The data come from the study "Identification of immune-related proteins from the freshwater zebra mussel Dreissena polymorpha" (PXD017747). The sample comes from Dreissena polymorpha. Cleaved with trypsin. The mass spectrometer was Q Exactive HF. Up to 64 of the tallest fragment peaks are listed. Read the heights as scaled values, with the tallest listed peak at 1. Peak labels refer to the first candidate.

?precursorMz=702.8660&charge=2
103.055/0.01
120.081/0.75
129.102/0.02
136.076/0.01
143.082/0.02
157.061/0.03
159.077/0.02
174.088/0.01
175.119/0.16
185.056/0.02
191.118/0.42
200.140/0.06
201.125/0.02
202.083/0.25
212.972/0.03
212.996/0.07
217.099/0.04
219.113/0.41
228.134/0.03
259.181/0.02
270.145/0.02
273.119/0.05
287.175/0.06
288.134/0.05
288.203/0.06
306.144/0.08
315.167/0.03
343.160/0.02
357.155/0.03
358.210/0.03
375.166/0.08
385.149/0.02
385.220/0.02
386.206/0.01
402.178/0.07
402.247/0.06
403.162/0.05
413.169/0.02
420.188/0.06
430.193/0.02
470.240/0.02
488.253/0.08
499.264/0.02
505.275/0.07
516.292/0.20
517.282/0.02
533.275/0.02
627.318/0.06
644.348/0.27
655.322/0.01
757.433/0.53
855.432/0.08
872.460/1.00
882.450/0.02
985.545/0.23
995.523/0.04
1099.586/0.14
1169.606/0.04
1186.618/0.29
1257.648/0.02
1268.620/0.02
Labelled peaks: y1 +R 175.119, y2 +I 288.203, y3 +N 402.247, y4 +N 516.292, y5 +Q 644.348, y6 +L 757.433, y7 +D 872.460, y8 +I 985.545, y9 +N 1099.586, y10 +S 1186.618, y11 +A 1257.648, b2 +FA 219.113, b3 +S 306.144, b4 +N 420.188, b5 +I 533.275, y3-NH3 385.220, y4-NH3 499.264, y5-NH3 627.318, y7-NH3 855.432, b3-H2O 288.134, b4-H2O 402.178, b4-NH3 403.162, a2 191.118, a5 505.275, int AS 159.077, int SN-CO 174.088, int NI-CO 200.140, int SN 202.083, int NI 228.134, int ASN 273.119, int SNI 315.167, int NID 343.160, int ASNI 386.206, int SNID 430.193, int LQNN 470.240, Imm-F 120.081
Suggested sequence: FASNIDLQNNIR
Estimated probability: 99%
Modifications: none | Elemental formula: C60H97N19O20 | Calculated monoisotopic mass: 1403.7157 Da | Matched intensity: 88% | Protein match: Uncharacterized protein (DPMN_108715, A0A9D4K9F4) | Position in protein: 1016-1027 | Taxon: Dreissena polymorpha | Observed mass: 1403.717 Da